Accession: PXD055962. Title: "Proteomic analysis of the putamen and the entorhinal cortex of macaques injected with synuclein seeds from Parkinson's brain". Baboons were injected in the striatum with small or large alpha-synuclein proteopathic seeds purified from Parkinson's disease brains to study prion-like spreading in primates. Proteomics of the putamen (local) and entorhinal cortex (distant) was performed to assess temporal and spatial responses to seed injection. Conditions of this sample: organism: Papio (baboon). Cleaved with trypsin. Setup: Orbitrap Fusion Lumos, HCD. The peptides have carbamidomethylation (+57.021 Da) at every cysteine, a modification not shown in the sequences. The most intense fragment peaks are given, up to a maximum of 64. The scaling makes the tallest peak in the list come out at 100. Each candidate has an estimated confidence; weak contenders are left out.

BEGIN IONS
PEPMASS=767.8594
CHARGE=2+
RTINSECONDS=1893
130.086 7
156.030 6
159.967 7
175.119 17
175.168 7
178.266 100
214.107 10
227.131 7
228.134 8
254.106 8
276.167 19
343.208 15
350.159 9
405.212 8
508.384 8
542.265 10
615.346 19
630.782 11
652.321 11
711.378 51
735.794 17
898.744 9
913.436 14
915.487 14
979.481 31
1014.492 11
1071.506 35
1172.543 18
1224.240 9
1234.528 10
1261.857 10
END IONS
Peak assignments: 175.119 is y(1) +R; 343.208 is y(3) +PA; 711.378 is y(7); 913.436 is y(9) +SD; 1014.492 is y(10) +T; 1071.506 is y(11) +G; 1172.543 is y(12) +T
Peptide call: AGSFTGTSDPEAAPAR
Estimated probability: 90%
Mods: none
Chemical formula: C64H99N19O25
Theoretical neutral mass: 1533.7059 Da
Precursor error: -1.1 ppm
Matched intensity: 31%
Bond coverage: 7 of 15
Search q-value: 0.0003
From protein: Centrosomal protein 170B (CEP170B, A0A096NK34)
Protein positions: 1177-1192
Measured neutral mass: 1533.704 Da
Residues the ladder does not order: A1-F4, S8-D9, P10-A13, P14-A15